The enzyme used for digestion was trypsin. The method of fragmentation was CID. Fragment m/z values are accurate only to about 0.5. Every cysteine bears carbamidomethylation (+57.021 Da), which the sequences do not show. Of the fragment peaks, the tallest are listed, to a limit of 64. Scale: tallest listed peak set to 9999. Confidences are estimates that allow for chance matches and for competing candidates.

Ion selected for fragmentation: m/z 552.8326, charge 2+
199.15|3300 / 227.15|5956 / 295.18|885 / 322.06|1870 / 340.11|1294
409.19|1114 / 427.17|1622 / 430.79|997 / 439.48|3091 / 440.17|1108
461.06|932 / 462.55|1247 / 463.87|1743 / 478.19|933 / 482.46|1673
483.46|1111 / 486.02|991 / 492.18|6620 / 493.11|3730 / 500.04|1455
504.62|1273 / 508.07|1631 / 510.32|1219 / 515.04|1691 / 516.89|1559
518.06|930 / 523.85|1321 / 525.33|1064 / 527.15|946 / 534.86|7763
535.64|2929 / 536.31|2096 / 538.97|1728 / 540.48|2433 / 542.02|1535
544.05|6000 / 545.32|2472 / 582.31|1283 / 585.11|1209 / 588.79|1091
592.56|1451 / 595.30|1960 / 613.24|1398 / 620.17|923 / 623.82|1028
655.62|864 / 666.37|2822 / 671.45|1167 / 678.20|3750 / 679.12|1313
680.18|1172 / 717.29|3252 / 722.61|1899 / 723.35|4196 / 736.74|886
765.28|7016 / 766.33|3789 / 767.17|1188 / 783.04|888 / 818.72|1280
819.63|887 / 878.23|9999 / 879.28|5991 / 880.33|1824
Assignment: LLLSWGIFR (confidence 95%)
Molecular formula: C55H85N13O11 | Calculated mass: 1103.6492 Da | Precursor error: +1.4 ppm | Explained intensity: 44% | Measured neutral mass: 1103.651 Da
Peak labels: 878.23 y7 | 765.28 y6 | 492.18 y4 | 544.05 parent-H2O²⁺ | 879.28 y7+i | 227.15 b2 | 766.33 y6+i | 678.20 y5 | 199.15 a2 | 595.30 b5-H2O | 322.06 y2 | 427.17 b4 | 613.24 b5 | 679.12 y5+i | 340.11 b3 | 409.19 b4-H2O